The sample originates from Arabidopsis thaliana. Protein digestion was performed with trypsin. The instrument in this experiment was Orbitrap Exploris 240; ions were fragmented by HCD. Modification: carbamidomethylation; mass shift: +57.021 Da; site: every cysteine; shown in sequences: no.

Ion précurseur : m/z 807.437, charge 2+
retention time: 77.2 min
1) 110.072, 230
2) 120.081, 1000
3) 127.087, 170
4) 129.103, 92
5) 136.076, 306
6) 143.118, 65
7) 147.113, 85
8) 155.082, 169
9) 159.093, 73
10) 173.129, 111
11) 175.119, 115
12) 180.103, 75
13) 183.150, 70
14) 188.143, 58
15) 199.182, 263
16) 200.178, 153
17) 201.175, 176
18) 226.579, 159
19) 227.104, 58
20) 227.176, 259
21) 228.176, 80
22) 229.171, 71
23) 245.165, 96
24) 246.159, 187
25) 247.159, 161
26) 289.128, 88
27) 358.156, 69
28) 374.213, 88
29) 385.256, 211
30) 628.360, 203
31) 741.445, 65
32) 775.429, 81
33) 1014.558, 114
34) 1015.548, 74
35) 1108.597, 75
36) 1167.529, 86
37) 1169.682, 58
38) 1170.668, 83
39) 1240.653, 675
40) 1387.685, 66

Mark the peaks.
175.119 y1 +R; 385.256 y3 +PL; 628.360 y5 +GW; 741.445 y6 +I; 1014.558 y8 +SW; 1240.653 y10 +PE; 1387.685 y11 +M[+15.9949]; 227.176 b2 +IL; 374.213 b3 +M[+15.9949]; 199.182 a2; 775.429 precursor-CH4SO++; 159.093 immonium W

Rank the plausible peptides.
  ILM[+15.9949]PESWIGWPLR 99%

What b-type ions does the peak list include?
b2 and b3.

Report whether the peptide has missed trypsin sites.
No, none.

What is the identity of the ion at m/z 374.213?
m/z 374.213 corresponds to b3, i.e. the first 3 residues (ILM), charge 1+.